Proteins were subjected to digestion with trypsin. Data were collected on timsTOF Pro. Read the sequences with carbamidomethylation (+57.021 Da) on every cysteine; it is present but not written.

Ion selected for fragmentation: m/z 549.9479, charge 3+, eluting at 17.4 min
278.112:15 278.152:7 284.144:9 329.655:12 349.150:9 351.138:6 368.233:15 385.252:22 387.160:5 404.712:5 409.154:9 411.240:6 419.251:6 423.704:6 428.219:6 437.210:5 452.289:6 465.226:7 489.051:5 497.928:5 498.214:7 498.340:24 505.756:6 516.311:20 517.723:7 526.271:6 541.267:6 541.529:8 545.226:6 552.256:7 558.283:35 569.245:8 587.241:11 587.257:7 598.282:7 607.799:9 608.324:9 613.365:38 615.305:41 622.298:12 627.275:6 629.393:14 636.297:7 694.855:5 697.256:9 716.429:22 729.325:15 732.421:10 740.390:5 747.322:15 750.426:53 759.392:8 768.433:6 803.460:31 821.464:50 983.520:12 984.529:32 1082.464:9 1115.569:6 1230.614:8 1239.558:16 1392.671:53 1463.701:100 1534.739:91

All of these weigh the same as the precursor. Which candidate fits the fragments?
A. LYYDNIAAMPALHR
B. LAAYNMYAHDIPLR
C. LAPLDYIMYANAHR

Option B. b and y ion matches: 1 for A, 13 for B and 2 for C.

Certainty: 99%
Fragment assignments: 278.11 -> YN internal, 349.15 -> AYN internal, 368.23 -> y3-NH3, 385.25 -> y3, 409.15 -> YNM internal, 411.24 -> y7^2+, 498.34 -> y4, 558.28 -> y9^2+, 613.37 -> y5, 615.31 -> y10^2+, 732.42 -> y6-H2O, 750.43 -> y6, 803.46 -> y7-H2O, 821.46 -> y7, 984.53 -> y8, 1115.57 -> y9, 1392.67 -> y11, 1463.70 -> y12, 1534.74 -> y13